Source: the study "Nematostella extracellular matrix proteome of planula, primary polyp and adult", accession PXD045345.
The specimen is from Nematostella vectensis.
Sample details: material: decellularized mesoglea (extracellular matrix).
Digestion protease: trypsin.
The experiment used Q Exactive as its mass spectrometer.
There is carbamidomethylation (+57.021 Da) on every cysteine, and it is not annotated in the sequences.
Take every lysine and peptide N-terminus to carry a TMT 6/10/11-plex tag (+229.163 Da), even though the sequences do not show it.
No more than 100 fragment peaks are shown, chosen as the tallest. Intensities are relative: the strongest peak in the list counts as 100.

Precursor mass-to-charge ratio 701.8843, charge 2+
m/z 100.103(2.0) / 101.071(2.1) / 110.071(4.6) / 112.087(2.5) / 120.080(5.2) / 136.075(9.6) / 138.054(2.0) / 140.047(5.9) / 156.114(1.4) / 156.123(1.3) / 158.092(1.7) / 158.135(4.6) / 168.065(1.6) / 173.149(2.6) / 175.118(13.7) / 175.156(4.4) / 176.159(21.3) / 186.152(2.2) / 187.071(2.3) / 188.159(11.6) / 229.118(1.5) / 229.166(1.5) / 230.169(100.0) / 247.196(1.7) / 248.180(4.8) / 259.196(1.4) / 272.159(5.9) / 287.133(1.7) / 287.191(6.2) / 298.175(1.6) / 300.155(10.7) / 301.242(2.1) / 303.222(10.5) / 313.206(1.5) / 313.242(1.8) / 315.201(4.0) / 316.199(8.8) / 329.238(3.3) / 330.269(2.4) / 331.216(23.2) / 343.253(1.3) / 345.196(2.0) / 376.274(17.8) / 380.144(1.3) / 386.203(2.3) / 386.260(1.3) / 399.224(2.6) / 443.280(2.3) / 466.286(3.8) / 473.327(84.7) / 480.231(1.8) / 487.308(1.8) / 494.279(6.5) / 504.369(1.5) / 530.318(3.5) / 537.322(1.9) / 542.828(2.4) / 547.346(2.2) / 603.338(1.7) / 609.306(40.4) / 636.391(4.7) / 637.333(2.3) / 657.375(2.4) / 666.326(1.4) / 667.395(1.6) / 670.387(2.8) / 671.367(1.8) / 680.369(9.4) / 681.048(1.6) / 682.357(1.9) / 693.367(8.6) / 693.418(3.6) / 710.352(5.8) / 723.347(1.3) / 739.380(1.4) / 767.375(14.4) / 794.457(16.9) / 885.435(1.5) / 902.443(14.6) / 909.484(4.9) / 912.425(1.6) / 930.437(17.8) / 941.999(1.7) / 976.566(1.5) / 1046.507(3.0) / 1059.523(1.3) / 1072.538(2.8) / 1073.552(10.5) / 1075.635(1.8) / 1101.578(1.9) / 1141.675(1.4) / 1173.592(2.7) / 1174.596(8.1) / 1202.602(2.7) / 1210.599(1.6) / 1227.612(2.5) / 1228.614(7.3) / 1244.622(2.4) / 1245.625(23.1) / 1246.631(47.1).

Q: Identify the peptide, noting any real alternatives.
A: TYDTGYPK [99%]

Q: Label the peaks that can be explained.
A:
  376.274 y1+
  473.327 y2+
  636.391 y3+
  794.457 y5+
  909.484 y6+
  1072.538 y7+
  331.216 b1+
  494.279 b2+
  609.306 b3+
  710.352 b4+
  767.375 b5+
  930.437 b6+
  912.425 b6-H2O+
  303.222 a1+
  466.286 a2+
  682.357 a4+
  739.380 a5+
  902.443 a6+
  693.367 parent-NH3++
  380.144 int. YDT
  136.075 imm Y
  230.169 cleaved tag

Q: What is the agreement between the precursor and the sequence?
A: Calc. m/z 701.8846, error -0.4 ppm.